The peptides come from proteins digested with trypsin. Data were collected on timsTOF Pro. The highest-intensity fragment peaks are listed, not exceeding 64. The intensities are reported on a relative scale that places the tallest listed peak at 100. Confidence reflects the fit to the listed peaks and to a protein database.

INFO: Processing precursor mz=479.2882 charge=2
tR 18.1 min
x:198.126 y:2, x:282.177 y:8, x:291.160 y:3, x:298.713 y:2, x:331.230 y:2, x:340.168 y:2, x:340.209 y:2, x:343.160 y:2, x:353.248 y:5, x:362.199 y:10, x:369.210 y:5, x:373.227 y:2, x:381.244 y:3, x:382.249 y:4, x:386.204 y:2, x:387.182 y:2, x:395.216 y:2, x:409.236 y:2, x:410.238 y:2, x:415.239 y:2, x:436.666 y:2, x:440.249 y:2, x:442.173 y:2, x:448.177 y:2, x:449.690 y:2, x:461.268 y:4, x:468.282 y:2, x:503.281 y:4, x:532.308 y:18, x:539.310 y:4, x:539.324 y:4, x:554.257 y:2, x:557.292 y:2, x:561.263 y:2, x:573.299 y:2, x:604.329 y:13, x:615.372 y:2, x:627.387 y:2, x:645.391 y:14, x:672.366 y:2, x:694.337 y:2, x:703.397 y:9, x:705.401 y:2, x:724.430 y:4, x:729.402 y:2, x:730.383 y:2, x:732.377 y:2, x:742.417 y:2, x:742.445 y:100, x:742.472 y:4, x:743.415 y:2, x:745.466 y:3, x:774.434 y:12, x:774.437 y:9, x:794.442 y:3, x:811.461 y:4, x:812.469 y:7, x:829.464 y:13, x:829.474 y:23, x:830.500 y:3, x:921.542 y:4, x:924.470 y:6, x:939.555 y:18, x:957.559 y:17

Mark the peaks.
- y3 +GSK, 291.160
- y4 +A, 362.199
- y5 +V, 461.268
- y6 +A, 532.308
- y7 +L, 645.391
- y8 +P, 742.445
- y9 +S, 829.474
- y9^2+, 415.239
- b8, 724.430
- b9 +S, 811.461
- y7-H2O, 627.387
- b2-H2O, 198.126
- b4-NH3, 409.236
- b9-NH3, 794.442
- int(PLA), 282.177
- int(SPLA), 369.210
- int(PLAV), 381.244

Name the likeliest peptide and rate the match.
KSPLAVAGSK, probability 0.99

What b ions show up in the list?
b8 and b9.